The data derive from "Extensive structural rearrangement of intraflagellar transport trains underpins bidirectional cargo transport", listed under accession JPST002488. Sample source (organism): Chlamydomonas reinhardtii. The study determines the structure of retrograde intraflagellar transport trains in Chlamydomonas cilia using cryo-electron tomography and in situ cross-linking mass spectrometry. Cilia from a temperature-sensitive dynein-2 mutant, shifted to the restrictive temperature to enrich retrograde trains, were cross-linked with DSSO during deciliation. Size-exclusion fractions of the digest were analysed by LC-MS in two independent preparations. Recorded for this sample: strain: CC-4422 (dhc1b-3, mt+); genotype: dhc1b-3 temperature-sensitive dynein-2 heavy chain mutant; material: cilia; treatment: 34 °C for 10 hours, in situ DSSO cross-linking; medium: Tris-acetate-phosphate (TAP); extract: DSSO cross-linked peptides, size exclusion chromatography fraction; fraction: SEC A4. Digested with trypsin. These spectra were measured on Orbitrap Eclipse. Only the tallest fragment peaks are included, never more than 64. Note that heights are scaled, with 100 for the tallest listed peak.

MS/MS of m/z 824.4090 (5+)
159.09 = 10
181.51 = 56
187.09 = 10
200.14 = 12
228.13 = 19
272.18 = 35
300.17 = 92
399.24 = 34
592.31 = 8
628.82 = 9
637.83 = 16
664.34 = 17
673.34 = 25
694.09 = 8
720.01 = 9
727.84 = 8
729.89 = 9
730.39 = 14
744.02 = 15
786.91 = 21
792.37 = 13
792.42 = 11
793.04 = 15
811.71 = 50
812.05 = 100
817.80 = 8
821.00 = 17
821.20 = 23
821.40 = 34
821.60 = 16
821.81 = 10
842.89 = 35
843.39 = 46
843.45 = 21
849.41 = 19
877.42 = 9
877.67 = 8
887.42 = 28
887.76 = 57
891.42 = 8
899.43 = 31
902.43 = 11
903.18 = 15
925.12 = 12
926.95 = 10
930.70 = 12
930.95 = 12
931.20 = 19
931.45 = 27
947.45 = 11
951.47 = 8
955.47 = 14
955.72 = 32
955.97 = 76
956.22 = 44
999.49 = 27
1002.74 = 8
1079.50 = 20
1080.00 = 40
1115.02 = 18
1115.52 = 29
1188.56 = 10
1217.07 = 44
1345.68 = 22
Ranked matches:
1. IWVLTGDKMETAINIGFAC[+57.0215]SLLTEEMHQHTVTASSAR (confident)
Chemical formula: C178H285N49O57S3 | Monoisotopic mass: 4117.0071 Da | Error: +0.4 ppm | Bond coverage: 18 of 36 | Neutral mass: 4117.009 Da | Order taken from the database: I1-W2, L4-T11, E25-H29, T30-V31, T32-R37
Identified fragments:
y6	592.31
y8 +TV	792.42
y13^2+	727.84
y14^2+ +E	792.37
y15^2+ +T	842.89
y16^2+ +L	899.43
y17^2+ +L	955.97
y18^2+ +S	999.49
y19^2+ +C[+57.0215]	1079.50
y19^3+	720.01
y20^2+ +A	1115.02
y21^2+ +F	1188.56
y22^2+ +G	1217.07
y22^3+	811.71
y23^3+ +I	849.41
y24^3+ +N	887.42
y25^3+ +I	925.12
b2 +IW	300.17
b3 +V	399.24
b11^2+	637.83
b12 +A	1345.68
b12^2+	673.34
b13^2+ +I	729.89
b14^2+ +N	786.91
b15^2+ +I	843.45
y17-NH3^2+	947.45
b11-H2O^2+	628.82
b12-H2O^2+	664.34
a2	272.18
precursor-NH3^5+	821.00
int(IN-CO)	200.14
int(IN)	228.13
imm W	159.09
b13^2+ 13C	730.39
y22^3+ 13C	812.05
precursor-NH3^5+ 13C	821.20
precursor-NH3^5+ 13C2	821.40
precursor-NH3^5+ 13C3	821.60
y15^2+ 13C	843.39
y24^3+ 13C	887.76
y19^2+ 13C	1080.00
y20^2+ 13C	1115.52